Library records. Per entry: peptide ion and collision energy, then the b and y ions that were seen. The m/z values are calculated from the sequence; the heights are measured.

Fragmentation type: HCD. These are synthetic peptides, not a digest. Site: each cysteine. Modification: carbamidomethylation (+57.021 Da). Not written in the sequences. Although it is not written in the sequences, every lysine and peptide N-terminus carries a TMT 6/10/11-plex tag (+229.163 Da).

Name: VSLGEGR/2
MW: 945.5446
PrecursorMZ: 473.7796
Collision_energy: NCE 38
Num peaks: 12
175.1190 53 y1
232.1404 100 y2
329.2386 30 b1
361.1830 3 y3
416.2707 36 b2
418.2045 7 y4
529.3547 22 b3
531.2885 5 y5
586.3762 41 b4
618.3206 41 y6
715.4188 51 b5
772.4402 16 b6

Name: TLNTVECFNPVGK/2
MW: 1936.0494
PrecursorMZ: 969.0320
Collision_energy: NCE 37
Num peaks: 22
331.2179 51 b1
376.2757 28 y1
433.2972 78 y2
444.3019 28 b2
532.3656 7 y3
558.3448 39 b3
629.4184 100 y4
659.3926 46 b4
743.4613 20 y5
758.4610 29 b5
887.5035 31 b6
890.5297 8 y6
1047.5342 19 b7
1050.5604 10 y7
1179.6029 11 y8
1194.6027 9 b8
1278.6714 3 y9
1308.6455 21 b9
1379.7190 3 y10
1405.6984 1 b10
1493.7620 2 y11
1504.7667 2 b11

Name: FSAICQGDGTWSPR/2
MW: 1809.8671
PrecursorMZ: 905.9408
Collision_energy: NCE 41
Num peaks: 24
175.1190 35 y1
272.1717 47 y2
359.2037 18 y3
377.2386 60 b1
464.2707 85 b2
535.3077 96 b3
545.2831 11 y4
646.3307 4 y5
648.3918 52 b4
703.3522 100 y6
808.4225 16 b5
818.3792 3 y7
875.4006 6 y8
936.4811 6 b6
993.5025 3 b7
1003.4592 4 y9
1108.5294 9 b8
1163.4899 5 y10
1165.5509 5 b9
1266.5986 2 b10
1276.5739 3 y11
1347.6110 2 y12
1434.6431 4 y13
1636.7627 2 b13

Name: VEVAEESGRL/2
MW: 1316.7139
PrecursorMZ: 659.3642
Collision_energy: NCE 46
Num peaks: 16
132.1019 3 y1
288.2030 3 y2
329.2386 37 b1
345.2245 5 y3
432.2565 23 y4
458.2812 100 b2
557.3496 64 b3
561.2991 13 y5
628.3867 60 b4
690.3417 3 y6
757.4293 44 b5
761.3788 7 y7
860.4472 12 y8
886.4719 14 b6
973.5040 4 b7
989.4898 7 y9

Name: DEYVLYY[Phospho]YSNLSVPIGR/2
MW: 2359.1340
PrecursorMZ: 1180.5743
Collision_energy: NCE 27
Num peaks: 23
175.1190 7 y1
232.1404 14 y2
345.1971 20 b1
442.2773 100 y4
474.2397 21 b2
541.3456 14 y5
628.3777 17 y6
637.3031 23 b3
736.3715 47 b4
741.4617 7 y7
849.4556 28 b5
855.5047 5 y8
942.5367 8 y9
1012.5189 17 b6
1105.6000 12 y10
1255.5486 10 b7
1348.6296 11 y11
1418.6118 4 b8
1511.6930 16 y12
1624.7771 21 y13
1732.7709 4 b11
1886.9088 5 y15
1918.8713 7 b13

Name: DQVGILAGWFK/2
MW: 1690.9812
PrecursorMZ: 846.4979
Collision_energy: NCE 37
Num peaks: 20
345.1971 85 b1
376.2757 71 y1
473.2557 100 b2
523.3442 63 y2
572.3242 59 b3
629.3456 94 b4
709.4235 24 y3
742.4297 85 b5
766.4449 67 y4
837.4821 73 y5
855.5137 63 b6
926.5508 43 b7
950.5661 55 y6
983.5723 35 b8
1063.6501 11 y7
1120.6716 47 y8
1169.6516 15 b9
1219.7400 15 y9
1316.7201 9 b10
1347.7986 9 y10

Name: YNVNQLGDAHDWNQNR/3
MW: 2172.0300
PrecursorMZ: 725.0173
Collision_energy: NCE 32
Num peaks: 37
175.1190 12 y1
289.1619 7 y2
393.2336 10 b1
417.2205 9 y3
485.2179 71 y7^2+
507.2765 49 b2
520.7365 44 y8^2+
531.2634 24 y4
578.2499 9 y9^2+
606.3448 57 b3
606.7607 18 y10^2+
663.3027 12 y11^2+
671.3411 15 b10^2+
717.3427 80 y5
720.3878 64 b4
727.3320 4 y12^2+
728.8546 44 b11^2+
784.3535 4 y13^2+
821.8942 5 b12^2+
832.3696 100 y6
833.8877 2 y14^2+
848.4464 73 b5
878.9156 7 b13^2+
890.9091 3 y15^2+
942.9449 5 b14^2+
961.5305 16 b6
969.4285 45 y7
999.9664 5 b15^2+
1018.5519 8 b7
1040.4657 26 y8
1133.5789 49 b8
1155.4926 15 y9
1204.6160 31 b9
1212.5140 66 y10
1325.5981 15 y11
1453.6567 2 y12
1567.6996 2 y13